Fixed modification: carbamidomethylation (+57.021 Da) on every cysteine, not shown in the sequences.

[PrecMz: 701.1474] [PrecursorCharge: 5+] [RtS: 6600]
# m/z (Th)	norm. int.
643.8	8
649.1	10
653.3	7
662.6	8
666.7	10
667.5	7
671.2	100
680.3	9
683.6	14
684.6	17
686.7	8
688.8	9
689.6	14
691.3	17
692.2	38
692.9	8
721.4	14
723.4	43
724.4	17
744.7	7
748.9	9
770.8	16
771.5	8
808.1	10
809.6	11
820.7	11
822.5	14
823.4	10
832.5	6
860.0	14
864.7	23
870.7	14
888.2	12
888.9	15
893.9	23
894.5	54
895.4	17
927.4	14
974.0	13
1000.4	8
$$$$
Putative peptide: HAQALQTAMDDKTDILNKEGQWNAVTEAFQK - fairly confident, 90%
Monoisotopic mass: 3500.6994 Da; Share of listed intensity explained: 22%; Backbone bonds with an ion: 4 of 30; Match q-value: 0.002; Observed mass: 3500.701 Da; Order not fixed by the main ion series: H1-I15, L16-W22, N23-A24, T26-K31
Interpreted peaks: [(894.5, "y23^3 or b24^3"), (723.4, "y6"), (724.4, "y6+i"), (822.5, "y7"), (820.7, "b15^2"), (832.5, "b22^3")]

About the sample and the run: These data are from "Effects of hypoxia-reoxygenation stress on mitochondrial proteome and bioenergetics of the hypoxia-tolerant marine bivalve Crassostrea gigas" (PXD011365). The sample under study is from Magallana gigas. Experimental condition: material: gill mitochondria; extract: phosphoprotein-enriched mitochondrial proteins. Proteolysis: trypsin. The spectra were recorded with CID fragmentation. Fragment masses are of low resolution, good to about 0.5 m/z.